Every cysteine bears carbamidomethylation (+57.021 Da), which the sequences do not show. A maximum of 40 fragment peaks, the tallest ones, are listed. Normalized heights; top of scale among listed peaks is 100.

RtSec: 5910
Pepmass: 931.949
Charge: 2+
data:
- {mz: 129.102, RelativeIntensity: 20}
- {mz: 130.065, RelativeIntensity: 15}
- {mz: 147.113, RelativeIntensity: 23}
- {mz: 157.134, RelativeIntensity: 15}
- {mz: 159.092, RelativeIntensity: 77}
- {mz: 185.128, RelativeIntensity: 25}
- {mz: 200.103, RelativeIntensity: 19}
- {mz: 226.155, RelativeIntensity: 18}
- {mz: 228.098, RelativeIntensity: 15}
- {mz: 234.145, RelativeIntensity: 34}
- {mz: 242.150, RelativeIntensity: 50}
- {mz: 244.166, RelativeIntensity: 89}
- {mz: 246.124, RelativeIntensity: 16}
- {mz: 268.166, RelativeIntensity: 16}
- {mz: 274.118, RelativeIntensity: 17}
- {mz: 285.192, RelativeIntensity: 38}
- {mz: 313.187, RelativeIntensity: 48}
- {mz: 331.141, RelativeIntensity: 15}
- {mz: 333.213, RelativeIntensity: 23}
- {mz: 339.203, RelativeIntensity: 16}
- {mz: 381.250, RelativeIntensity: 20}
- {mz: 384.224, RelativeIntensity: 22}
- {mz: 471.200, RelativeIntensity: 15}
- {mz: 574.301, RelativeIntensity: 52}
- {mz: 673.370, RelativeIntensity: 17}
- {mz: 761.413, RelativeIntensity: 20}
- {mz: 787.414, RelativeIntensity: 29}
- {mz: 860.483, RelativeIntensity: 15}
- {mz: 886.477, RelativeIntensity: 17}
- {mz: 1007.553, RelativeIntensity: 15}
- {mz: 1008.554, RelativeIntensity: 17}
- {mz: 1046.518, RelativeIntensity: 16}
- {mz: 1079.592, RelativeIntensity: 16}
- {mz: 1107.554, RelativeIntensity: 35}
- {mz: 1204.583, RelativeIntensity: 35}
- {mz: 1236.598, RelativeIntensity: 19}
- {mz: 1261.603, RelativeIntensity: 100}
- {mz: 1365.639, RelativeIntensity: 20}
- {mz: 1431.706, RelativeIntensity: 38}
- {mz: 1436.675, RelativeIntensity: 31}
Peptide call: GTSWGLGGTCVNVGCIPK
Posterior probability: 99%
PTMs: only the fixed ones; Chemical formula: C79H127N23O25S2; Matched intensity: 58%; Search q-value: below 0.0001
What each peak is: 147.113 is y1, 244.166 is y2, 574.301 is y5, 673.370 is y6, 787.414 is y7, 886.477 is y8, 1046.518 is y9, 1204.583 is y11, 1261.603 is y12, 1431.706 is y14, 129.102 is y1-H2O, 226.155 is y2-H2O, 228.098 is b3-H2O, 471.200 is b5-H2O, 246.124 is internal SW-CO, 274.118 is internal SW, 313.187 is internal VNV, 331.141 is internal SWG, 159.092 is imm. W

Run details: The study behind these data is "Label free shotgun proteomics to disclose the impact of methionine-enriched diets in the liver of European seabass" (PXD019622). The specimen is from Dicentrarchus labrax. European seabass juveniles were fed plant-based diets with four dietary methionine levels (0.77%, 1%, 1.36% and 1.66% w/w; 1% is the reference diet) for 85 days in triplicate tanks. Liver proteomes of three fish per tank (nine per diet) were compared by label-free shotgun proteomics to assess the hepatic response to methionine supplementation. The protease here was trypsin. Acquired on Q Exactive.